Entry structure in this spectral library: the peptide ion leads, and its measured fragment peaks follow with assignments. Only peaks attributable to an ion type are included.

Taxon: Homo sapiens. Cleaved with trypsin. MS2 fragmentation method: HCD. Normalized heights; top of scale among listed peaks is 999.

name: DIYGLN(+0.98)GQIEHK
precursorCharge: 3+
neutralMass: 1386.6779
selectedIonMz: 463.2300
peaks:
- [102.055, 39, "immonium E"]
- [110.071, 227, "immonium H"]
- [129.102, 70, "y(1)-H2O"]
- [136.076, 569, "immonium Y"]
- [143.118, 154, "internal GL-CO"]
- [147.113, 44, "y(1)"]
- [171.112, 39, "internal GL"]
- [201.123, 999, "a(2)"]
- [221.091, 108, "internal YG"]
- [229.118, 119, "b(2)"]
- [266.161, 44, "y(2)-H2O"]
- [284.172, 81, "y(2)"]
- [413.214, 38, "y(3)"]
- [413.707, 65, "y(7)^2"]
- [526.297, 37, "y(4)"]
- [711.378, 52, "y(6)"]
- [826.405, 191, "y(7)"]
- [996.510, 51, "y(9)"]
Certainty: very likely, 90%

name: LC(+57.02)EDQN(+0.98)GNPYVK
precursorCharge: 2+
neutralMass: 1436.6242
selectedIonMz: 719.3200
peaks:
- [147.113, 149, "y(1)"]
- [246.128, 176, "a(2)"]
- [246.180, 165, "y(2)"]
- [262.084, 135, "internal C(+57.02)E-CO"]
- [272.070, 100, "internal C(+57.02)E-H2O"]
- [274.121, 669, "b(2)"]
- [290.080, 125, "internal C(+57.02)E"]
- [405.109, 215, "internal C(+57.02)ED"]
- [506.298, 646, "y(4)"]
- [518.192, 153, "b(4)"]
- [662.775, 211, "y(11)^2"]
- [677.364, 440, "y(6)"]
- [775.363, 138, "y(7)-NH3"]
- [792.385, 756, "y(7)"]
- [903.420, 244, "y(8)-NH3"]
- [1035.473, 655, "y(9)"]
- [1164.508, 999, "y(10)"]
Certainty: very likely, 95%

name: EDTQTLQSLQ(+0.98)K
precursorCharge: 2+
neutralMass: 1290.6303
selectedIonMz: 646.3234
peaks:
- [147.113, 215, "y(1)"]
- [201.123, 441, "internal SL"]
- [212.102, 137, "internal TQ-H2O"]
- [217.081, 110, "a(2)"]
- [227.065, 229, "b(2)-H2O"]
- [230.113, 169, "internal TQ"]
- [245.076, 261, "b(2)"]
- [258.142, 239, "y(2)-H2O"]
- [276.154, 193, "y(2)"]
- [328.113, 181, "b(3)-H2O"]
- [389.237, 114, "y(3)"]
- [464.758, 188, "y(8)-H2O^2"]
- [476.272, 565, "y(4)"]
- [557.219, 189, "b(5)-H2O"]
- [586.325, 98, "y(5)-H2O"]
- [587.304, 192, "y(5)-NH3"]
- [604.329, 421, "y(5)"]
- [717.415, 567, "y(6)"]
- [818.460, 999, "y(7)"]
- [929.496, 245, "y(8)-NH3"]
- [946.522, 117, "y(8)"]
- [1047.560, 134, "y(9)"]
Certainty: near certain, 99%